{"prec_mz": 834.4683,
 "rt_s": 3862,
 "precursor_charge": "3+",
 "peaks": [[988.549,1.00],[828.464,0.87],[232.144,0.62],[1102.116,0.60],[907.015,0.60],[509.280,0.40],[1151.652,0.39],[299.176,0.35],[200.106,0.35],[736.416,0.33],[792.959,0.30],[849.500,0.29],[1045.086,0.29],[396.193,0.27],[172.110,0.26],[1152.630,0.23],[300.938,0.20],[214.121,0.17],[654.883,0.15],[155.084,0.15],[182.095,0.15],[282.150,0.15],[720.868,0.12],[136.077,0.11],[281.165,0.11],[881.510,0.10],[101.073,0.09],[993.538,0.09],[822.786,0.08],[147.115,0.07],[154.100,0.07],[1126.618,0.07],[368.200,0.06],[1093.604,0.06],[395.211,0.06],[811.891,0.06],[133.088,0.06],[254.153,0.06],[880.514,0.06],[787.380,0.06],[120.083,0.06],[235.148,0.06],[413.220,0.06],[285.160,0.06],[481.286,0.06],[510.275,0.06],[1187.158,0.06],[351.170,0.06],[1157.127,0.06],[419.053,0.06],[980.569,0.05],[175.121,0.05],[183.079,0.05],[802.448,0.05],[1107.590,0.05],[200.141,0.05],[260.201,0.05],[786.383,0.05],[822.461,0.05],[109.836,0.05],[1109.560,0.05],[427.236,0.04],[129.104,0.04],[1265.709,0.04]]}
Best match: QAVNLYDLLYGTIRPVQPLN[Deamidated]GR, 90%
Elemental formula: C113H181N31O33
Calculated monoisotopic mass: 2500.3438 Da
From protein: Carbonic anhydrase (BTBSAS_10144, A0A1D2KNE6)
Location: 210-231
Organism: Brochothrix thermosphacta
Measured neutral mass: 2500.383 Da
Residues whose order the peaks leave open: G11-N20
Labelled peaks: [(175.12, "y1"), (232.14, "y2"), (654.88, "y12^2+"), (736.42, "y13^2+"), (792.96, "y14^2+"), (849.50, "y15^2+"), (907.02, "y16^2+"), (988.55, "y17^2+"), (1045.09, "y18^2+"), (1102.12, "y19^2+"), (1151.65, "y20^2+"), (1187.16, "y21^2+"), (200.11, "b2"), (299.18, "b3"), (413.22, "b4"), (1093.60, "y19-NH3^2+"), (182.10, "b2-H2O"), (183.08, "b2-NH3"), (281.17, "b3-H2O"), (282.15, "b3-NH3"), (395.21, "b4-H2O"), (396.19, "b4-NH3"), (509.28, "b5-NH3"), (786.38, "b7-H2O"), (787.38, "b7-NH3"), (1126.62, "b20-H2O^2+"), (101.07, "a1"), (172.11, "a2"), (828.46, "p-H2O^3+"), (214.12, "int(VN)"), (285.16, "int(AVN)"), (136.08, "imm Y")]

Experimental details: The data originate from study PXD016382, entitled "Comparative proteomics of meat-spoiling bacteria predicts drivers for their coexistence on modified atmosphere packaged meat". Conditions of this sample: material: bacterial cells; medium: meat simulation medium; time: exponential growth phase. Digestion of the proteins employed trypsin. Fragment spectra were generated by HCD and measured on Q Exactive HF-X.